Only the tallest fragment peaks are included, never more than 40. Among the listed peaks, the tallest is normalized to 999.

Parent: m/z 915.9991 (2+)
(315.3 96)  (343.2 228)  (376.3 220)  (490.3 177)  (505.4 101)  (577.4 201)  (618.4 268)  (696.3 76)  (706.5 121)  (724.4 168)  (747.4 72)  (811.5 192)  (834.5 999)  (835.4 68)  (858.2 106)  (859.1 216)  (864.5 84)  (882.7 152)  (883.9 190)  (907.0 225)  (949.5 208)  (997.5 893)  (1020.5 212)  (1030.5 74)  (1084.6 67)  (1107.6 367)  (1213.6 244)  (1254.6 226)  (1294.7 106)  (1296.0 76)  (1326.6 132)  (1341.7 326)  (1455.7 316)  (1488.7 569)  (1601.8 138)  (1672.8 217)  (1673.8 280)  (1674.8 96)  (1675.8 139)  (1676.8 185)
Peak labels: 376.3 = y1 +K(tmt); 505.4 = y2 +E; 618.4 = y3 +L; 747.4 = y4 +E; 834.5 = y5 +S; 949.5 = y6 +D; 1020.5 = y7 +A; 1107.6 = y8 +S; 1254.6 = y9 +F; 1341.7 = y10 +S; 1488.7 = y11 +F; 343.2 = b1 +(tmt)-I; 490.3 = b2 +F; 577.4 = b3 +S; 724.4 = b4 +F; 811.5 = b5 +S; 997.5 = b7 +AD; 1084.6 = b8 +S; 1213.6 = b9 +E; 1326.6 = b10 +L; 1455.7 = b11 +E; 706.5 = b4-H2O; 864.5 = b6-H2O; 315.3 = a1; 696.3 = a4; 907.0 = p-H2O²⁺; 835.4 = y5 isotope
Leading candidate: (tmt)-IFSFSADSELEK(tmt) (99%)
Modifications: a TMT 6/10/11-plex tag on the N-terminus and a TMT 6/10/11-plex tag on K12
Molecular formula: C78[13C]8H133N15[15N]2O26
Calculated monoisotopic mass: 1829.9817 Da
Cleavages seen: 11 of 11
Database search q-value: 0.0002
Protein's organism: Homo sapiens
Measured neutral mass: 1829.984 Da
Order not shown by the fragments: none

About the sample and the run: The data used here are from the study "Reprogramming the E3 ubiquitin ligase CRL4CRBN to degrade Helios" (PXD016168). The biological material was derived from Homo sapiens. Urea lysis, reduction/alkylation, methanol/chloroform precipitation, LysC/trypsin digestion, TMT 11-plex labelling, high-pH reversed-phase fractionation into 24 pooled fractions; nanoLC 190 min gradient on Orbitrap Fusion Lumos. Experimental condition: run type: fraction series; strain: Jurkat; material: cells; health: T-cell acute lymphoblastic leukemia cell line; time: 4 hours; tmt channels: vehicle (DMSO) x3, ALV1 1 µM, ALV2 1 µM; fraction: 5. Proteolytic enzyme: trypsin. Spectra were recorded on Orbitrap Fusion Lumos using CID fragmentation. Fragment m/z values are accurate only to about 0.5.